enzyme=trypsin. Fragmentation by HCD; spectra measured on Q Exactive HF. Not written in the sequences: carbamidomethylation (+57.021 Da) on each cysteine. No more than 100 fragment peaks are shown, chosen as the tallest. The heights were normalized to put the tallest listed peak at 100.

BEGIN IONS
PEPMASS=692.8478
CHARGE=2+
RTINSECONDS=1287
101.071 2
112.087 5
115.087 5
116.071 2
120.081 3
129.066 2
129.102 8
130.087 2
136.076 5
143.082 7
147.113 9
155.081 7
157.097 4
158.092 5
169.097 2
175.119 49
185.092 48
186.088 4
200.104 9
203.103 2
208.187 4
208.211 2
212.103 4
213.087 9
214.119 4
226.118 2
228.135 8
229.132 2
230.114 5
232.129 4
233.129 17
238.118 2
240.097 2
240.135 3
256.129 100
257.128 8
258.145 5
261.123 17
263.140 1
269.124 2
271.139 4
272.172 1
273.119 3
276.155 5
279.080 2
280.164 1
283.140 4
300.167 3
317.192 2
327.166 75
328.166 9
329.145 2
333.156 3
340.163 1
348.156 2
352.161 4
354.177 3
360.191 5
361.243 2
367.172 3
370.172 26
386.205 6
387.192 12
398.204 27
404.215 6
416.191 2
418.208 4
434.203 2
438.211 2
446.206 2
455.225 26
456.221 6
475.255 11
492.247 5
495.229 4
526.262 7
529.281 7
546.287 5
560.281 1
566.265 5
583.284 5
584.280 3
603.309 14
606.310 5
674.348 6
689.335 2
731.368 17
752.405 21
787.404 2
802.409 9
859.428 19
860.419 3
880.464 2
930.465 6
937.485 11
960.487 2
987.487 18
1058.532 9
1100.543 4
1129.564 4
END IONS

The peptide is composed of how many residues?
It has 17 residues.

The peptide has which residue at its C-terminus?
It is lysine (K).

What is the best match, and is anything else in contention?
[Acetyl]-AAAAAGAGAGAGAAQEK
ID confidence: firm

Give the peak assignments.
{"Q immonium": 101.07, "internal AA-CO": 115.09, "internal AG": 129.07, "y1-H2O": 129.10, "y1-NH3": 130.09, "internal AA": 143.08, "y1": 147.11, "a2": 157.10, "b2": 185.09, "internal GAG": 186.09, "internal AQ": 200.10, "internal AAA": 214.12, "a3": 228.14, "b3-H2O": 238.12, "b3": 256.13, "y2-H2O": 258.15, "internal AAQ": 271.14, "y2": 276.16, "b4": 327.17, "internal AQE": 329.15, "y3-H2O": 386.21, "y3-NH3": 387.19, "b5": 398.20, "y3": 404.22, "b6": 455.23, "y4": 475.26, "b7": 526.26, "y5": 546.29, "b8": 583.28, "y6": 603.31, "y7": 674.35, "y8": 731.37, "y9": 802.41, "y10": 859.43, "y11": 930.47, "y12": 987.49, "y13": 1058.53, "y14": 1129.56}
Likely interfering peptide: TSPYGGAPGSPAAPR [z=2] - y1 175.12, y2 272.17, y8 752.41, y10 880.46, y11 937.49, y12 1100.54